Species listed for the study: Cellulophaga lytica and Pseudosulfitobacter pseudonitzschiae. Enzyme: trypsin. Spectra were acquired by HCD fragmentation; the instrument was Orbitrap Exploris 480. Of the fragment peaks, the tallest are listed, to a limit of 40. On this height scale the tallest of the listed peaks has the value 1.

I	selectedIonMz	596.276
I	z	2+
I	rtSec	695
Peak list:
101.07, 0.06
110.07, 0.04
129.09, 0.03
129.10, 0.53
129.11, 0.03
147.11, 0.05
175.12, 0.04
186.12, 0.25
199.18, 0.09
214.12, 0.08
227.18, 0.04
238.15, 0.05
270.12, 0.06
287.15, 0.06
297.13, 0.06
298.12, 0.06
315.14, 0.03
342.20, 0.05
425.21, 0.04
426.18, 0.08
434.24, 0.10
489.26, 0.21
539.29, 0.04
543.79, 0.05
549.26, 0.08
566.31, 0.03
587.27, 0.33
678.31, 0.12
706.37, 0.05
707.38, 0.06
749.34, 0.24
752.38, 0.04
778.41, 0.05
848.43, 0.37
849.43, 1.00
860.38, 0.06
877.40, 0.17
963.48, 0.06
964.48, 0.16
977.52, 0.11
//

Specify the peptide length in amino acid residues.
It contains 10 residues.

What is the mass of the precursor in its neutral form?
It is 1190.537 Da, since (m/z − 1.00728) × 2 gives that value.

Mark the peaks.
y1 (175.12); y4 (434.24); y5 (549.26); y6 (678.31); y7 (749.34); y8 (877.40); b2 (315.14); y8-NH3 (860.38); b2-NH3 (298.12); b3-NH3 (426.18); a1 (101.07); a2 (287.15); p-H2O++ (587.27); Imm-R (129.11)

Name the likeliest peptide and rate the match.
QWQAEDGTTR 0.99

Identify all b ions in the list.
b2.